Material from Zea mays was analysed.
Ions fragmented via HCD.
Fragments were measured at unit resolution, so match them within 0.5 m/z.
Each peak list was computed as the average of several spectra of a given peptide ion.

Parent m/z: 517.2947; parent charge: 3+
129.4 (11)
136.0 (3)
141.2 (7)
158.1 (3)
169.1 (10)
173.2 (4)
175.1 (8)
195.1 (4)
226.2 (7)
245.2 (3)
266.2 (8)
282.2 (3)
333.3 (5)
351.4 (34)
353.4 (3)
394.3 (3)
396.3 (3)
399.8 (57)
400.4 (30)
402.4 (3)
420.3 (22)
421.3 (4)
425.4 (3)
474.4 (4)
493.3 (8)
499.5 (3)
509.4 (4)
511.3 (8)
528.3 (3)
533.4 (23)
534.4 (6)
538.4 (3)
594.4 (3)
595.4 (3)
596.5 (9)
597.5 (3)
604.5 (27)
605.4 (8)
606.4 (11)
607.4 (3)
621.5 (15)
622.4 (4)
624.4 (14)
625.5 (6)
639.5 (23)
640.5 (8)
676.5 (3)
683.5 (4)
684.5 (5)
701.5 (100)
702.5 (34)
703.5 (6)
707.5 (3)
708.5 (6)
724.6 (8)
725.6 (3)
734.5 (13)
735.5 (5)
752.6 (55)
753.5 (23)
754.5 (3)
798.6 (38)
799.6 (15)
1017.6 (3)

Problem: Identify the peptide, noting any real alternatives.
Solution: KPPASGTLPPALSASR
Confidence in the match: 0.99

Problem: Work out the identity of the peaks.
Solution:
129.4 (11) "?"
136.0 (3) "?"
141.2 (7) "?"
158.1 (3) "?"
169.1 (10) "?"
173.2 (4) "?"
175.1 (8) "y1"
195.1 (4) "?"
226.2 (7) "b2"
245.2 (3) "y2-NH3"
266.2 (8) "?"
282.2 (3) "?"
333.3 (5) "y3"
351.4 (34) "y7²⁺"
353.4 (3) "?"
394.3 (3) "b4"
396.3 (3) "?"
399.8 (57) "y8²⁺"
400.4 (30) "?"
402.4 (3) "y4-H2O"
420.3 (22) "y4"
421.3 (4) "y4 iso1"
425.4 (3) "b9²⁺"
474.4 (4) "?"
493.3 (8) "?"
499.5 (3) "?"
509.4 (4) "b11²⁺"
511.3 (8) "?"
528.3 (3) "?"
533.4 (23) "y5"
534.4 (6) "y5 iso1"
538.4 (3) "b6"
594.4 (3) "?"
595.4 (3) "?"
596.5 (9) "?"
597.5 (3) "?"
604.5 (27) "y6"
605.4 (8) "y6 iso1"
606.4 (11) "?"
607.4 (3) "?"
621.5 (15) "b7-H2O"
622.4 (4) "?"
624.4 (14) "?"
625.5 (6) "?"
639.5 (23) "b7"
640.5 (8) "b7 iso1"
676.5 (3) "?"
683.5 (4) "y7-H2O"
684.5 (5) "y7-NH3"
701.5 (100) "y7"
702.5 (34) "y7 iso1"
703.5 (6) "?"
707.5 (3) "?"
708.5 (6) "?"
724.6 (8) "?"
725.6 (3) "?"
734.5 (13) "b8-H2O"
735.5 (5) "?"
752.6 (55) "b8"
753.5 (23) "b8 iso1"
754.5 (3) "?"
798.6 (38) "y8"
799.6 (15) "y8 iso1"
1017.6 (3) "b11"

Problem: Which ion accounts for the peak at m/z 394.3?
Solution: The identity of the m/z 394.3 peak is b4: the first 4 residues (KPPA), charge 1+.

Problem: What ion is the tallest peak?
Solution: You are looking at y7 at m/z 701.5, which corresponds to the last 7 residues (PALSASR), charge 1+.